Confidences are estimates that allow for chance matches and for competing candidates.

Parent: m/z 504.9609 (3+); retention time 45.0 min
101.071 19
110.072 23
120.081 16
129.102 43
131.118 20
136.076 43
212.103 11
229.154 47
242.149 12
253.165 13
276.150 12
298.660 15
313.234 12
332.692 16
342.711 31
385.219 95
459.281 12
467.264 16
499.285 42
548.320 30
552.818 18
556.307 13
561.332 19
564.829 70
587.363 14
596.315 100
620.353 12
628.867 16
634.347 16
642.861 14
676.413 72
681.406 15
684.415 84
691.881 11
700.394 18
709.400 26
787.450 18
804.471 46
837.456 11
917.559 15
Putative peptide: LRDPNLQKRYPL
Match probability: 99%
Modifications: none | Elemental formula: C68H113N21O18 | Monoisotopic mass: 1511.8572 Da | Mass error: +2.4 ppm | Matched intensity: 73% | Bonds covered: 8 of 11 | Organism: Homo sapiens | Observed mass: 1511.861 Da | Order not fixed by the main ion series: R2-D3, P4-N5, P11-L12
Annotated peaks:
596.32 → b5
385.22 → b3
676.41 → y5
564.83 → y9²⁺
229.15 → y2
804.47 → y6
136.08 → Y immonium
499.29 → p-NH3³⁺
548.32 → y4
709.40 → b6
561.33 → b9²⁺
101.07 → Q immonium
787.45 → y6-NH3
700.39 → y11²⁺
552.82 → b9-NH3²⁺
634.35 → b10-NH3²⁺
467.26 → y11³⁺
298.66 → b5²⁺
681.41 → a6
917.56 → y7
642.86 → b10²⁺
253.17 → b2-NH3
459.28 → y7²⁺
242.15 → internal-LQ
837.46 → b7
691.88 → y11-NH3²⁺
212.10 → internal-PN

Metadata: The sample analysed here came from Homo sapiens. Sample details: material: prefrontal cortex, sarkosyl-insoluble filament extract; clinical group: FTLD-TDP type C; extract: sarkosyl-insoluble, chymotrypsin digest; fraction: 3. Digestion: chymotrypsin. The instrument was Q Exactive Plus, and the fragmentation method was HCD.